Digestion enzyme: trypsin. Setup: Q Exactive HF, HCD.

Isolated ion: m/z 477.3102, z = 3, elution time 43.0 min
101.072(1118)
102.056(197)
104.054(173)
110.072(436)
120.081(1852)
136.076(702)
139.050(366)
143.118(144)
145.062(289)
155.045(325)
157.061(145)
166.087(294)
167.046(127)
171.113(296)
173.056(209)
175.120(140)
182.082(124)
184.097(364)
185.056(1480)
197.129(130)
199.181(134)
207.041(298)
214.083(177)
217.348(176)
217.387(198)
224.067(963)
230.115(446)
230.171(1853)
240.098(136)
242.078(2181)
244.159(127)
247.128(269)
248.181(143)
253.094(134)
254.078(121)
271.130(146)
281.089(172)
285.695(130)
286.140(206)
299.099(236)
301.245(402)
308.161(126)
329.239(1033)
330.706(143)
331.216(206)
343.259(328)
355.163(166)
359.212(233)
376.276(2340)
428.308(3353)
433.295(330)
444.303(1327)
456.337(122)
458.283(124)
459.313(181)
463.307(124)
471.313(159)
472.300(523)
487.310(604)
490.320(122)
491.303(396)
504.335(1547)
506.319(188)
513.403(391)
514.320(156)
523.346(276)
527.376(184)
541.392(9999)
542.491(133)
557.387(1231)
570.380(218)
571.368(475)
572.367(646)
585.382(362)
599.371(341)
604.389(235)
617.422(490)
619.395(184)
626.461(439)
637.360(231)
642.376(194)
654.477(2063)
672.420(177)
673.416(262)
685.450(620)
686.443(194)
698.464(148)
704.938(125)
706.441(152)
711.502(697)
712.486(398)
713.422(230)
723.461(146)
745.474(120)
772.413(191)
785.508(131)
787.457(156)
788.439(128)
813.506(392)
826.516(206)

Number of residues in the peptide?
Peptide length = 8 residues.

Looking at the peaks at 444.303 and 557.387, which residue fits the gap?
The match is leucine or isoleucine (L/I): gap 113.084, residue mass 113.084.

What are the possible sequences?
#1 (tmt)-TLLQQLQK(tmt) (confidence 0.99)

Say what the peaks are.
101.072 [immonium Q]; 230.171 [intact tag]; 244.159 [y2-NH3(2+)]; 331.216 [b1]; 376.276 [y1]; 444.303 [b2]; 487.310 [y2-NH3]; 504.335 [y2]; 557.387 [b3]; 617.422 [y3]; 685.450 [b4]; 745.474 [y4]; 785.508 [a5]; 813.506 [b5]